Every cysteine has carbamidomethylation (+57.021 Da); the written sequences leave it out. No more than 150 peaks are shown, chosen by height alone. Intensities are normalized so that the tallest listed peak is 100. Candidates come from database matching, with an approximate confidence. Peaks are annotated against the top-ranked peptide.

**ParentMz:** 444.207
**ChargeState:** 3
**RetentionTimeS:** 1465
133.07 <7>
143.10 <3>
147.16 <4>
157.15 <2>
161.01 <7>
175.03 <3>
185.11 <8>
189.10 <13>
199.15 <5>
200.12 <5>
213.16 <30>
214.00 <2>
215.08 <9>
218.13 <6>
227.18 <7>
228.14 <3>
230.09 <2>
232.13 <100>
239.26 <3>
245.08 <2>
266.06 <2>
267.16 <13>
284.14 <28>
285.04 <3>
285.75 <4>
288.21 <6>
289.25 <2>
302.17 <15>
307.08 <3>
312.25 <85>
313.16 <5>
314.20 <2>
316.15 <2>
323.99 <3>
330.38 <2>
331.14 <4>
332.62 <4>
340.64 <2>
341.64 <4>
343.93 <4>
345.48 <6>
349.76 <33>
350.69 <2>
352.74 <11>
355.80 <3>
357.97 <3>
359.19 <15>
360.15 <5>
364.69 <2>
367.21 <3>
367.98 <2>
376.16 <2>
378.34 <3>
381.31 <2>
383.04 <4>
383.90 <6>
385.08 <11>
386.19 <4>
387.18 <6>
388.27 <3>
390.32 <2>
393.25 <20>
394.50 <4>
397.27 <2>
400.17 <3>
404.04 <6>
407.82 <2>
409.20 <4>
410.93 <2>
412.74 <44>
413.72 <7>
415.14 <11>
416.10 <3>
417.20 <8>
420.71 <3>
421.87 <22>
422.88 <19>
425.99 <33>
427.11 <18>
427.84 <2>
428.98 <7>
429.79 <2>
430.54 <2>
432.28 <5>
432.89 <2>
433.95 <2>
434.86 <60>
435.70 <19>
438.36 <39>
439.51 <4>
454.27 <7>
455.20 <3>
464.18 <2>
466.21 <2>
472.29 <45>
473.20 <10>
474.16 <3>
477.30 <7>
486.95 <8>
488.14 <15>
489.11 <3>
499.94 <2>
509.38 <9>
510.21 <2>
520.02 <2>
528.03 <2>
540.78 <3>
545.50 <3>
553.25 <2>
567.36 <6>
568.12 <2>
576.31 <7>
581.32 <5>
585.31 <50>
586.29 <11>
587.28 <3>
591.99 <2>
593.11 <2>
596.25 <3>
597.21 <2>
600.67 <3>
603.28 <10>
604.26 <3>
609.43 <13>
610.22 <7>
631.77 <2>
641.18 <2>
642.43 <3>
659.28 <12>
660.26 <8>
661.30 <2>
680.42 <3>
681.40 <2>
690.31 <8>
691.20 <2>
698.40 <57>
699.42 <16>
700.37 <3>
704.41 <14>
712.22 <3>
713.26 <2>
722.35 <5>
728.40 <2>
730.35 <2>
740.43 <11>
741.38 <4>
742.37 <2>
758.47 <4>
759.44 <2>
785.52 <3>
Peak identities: 288.21 (y2) | 302.17 (y5²⁺) | 312.25 (b6-H2O²⁺) | 359.19 (y3) | 360.15 (y3 iso1) | 438.36 (parent-H2O³⁺) | 488.14 (y4) | 489.11 (y4 iso1) | 603.28 (y5) | 604.26 (y5 iso1) | 609.43 (y11²⁺) | 641.18 (b6) | 690.31 (y6) | 691.20 (y6 iso1)
Plausible peptides:
1. LGM[+15.9949]HDASDEALR (0.99)
Modified residues: oxidation on M3 | Share of listed intensity explained: 17% | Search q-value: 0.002 | Protein match: Esterase FrsA (frsA, Q8X7N7) | Protein positions: 325-336 | Taxon: Escherichia coli | Residues the ladder does not order: G2-A6, L11-R12

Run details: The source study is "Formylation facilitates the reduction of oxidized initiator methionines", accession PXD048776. Source species: Escherichia coli. The study asks how formylation or acetylation of initiator methionines affects their oxidation and their enzymatic reduction by methionine sulfoxide reductases. These two runs appear to be in vitro assays of a formylated MobB N-terminal substrate reduced by MsrA or by MsrB. Sample details: method: C18 nanoLC, Orbitrap Fusion Lumos, positive mode, DDA CID. Peptides were generated by digestion with trypsin. Fragmentation was carried out by CID. Fragment m/z values are accurate only to about 0.5.